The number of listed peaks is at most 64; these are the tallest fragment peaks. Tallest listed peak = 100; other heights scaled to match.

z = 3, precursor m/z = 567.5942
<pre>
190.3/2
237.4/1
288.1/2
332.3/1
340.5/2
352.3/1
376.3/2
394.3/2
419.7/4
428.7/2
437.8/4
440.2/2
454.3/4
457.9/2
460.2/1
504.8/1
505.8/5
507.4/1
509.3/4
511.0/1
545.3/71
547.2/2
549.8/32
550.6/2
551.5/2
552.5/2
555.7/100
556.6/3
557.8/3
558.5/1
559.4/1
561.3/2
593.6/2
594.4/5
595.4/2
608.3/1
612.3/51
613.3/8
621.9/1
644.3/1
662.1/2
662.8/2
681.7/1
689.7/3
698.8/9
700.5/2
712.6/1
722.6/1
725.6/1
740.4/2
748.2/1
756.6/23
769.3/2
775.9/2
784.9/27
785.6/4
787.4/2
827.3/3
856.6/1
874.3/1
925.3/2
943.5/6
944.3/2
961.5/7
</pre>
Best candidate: ETHGSTSSSSKPPLDGN, 99%
Molecular formula: C68H109N21O30 | Monoisotopic mass: 1699.7649 Da | Cleavages seen: 9 of 16 | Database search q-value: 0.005 | Peptide ends: one end was not made by the enzyme | Residues whose order the peaks leave open: E1-T6, P13-L14
Fragment assignments: y(6) at 612.3; y(8) at 827.3; y(9)^2 at 457.9; b(6) at 613.3; b(8) at 787.4; b(9)^2 at 437.8; b(10) at 961.5; b(12)^2 at 593.6; b(14)^2 at 698.8; b(15)^2 at 756.6; b(16)^2 at 784.9

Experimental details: Sample organism: Arabidopsis thaliana. Conditions of this sample: material: recombinant phototropin2 protein. The digest was prepared with trypsin. For these measurements the instrument was LTQ Orbitrap and fragmentation was done by CID. Low-resolution MS/MS; allow 0.5 m/z on fragment masses.